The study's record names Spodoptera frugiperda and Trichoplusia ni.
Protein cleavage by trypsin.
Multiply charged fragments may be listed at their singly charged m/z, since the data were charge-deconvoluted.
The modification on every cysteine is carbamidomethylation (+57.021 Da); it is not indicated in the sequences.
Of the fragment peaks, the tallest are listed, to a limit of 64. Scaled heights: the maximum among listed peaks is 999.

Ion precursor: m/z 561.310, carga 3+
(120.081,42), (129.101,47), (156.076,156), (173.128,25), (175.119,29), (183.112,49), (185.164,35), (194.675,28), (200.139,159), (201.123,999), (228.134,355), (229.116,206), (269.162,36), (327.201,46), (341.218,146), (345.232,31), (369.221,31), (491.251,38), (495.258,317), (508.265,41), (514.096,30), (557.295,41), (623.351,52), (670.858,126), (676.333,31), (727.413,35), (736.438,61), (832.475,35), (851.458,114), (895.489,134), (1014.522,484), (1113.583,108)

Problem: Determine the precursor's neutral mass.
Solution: Multiplying (m/z − 1.00728) by 3 gives a neutral mass of 1680.908 Da.

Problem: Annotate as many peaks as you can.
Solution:
m/z 156.076: y(1)
m/z 200.139: LN-CO internal
m/z 201.123: a(2)
m/z 228.134: LN internal
m/z 229.116: b(2)
m/z 269.162: y(2)
m/z 327.201: NLV internal
m/z 341.218: ILN internal
m/z 491.251: LVYD internal
m/z 495.258: y(4)
m/z 557.295: y(9)++
m/z 623.351: y(5)
m/z 670.858: y(11)++
m/z 727.413: y(12)++
m/z 736.438: y(6)
m/z 851.458: y(7)
m/z 1014.522: y(8)
m/z 1113.583: y(9)

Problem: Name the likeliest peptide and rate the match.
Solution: DILNLVYDIKPELH, 99%

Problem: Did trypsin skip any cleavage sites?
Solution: Count: 0.

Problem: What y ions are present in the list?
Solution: y1, y2, y4, y5, y6, y7, y8, y9, y11 and y12.

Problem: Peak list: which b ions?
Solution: b2.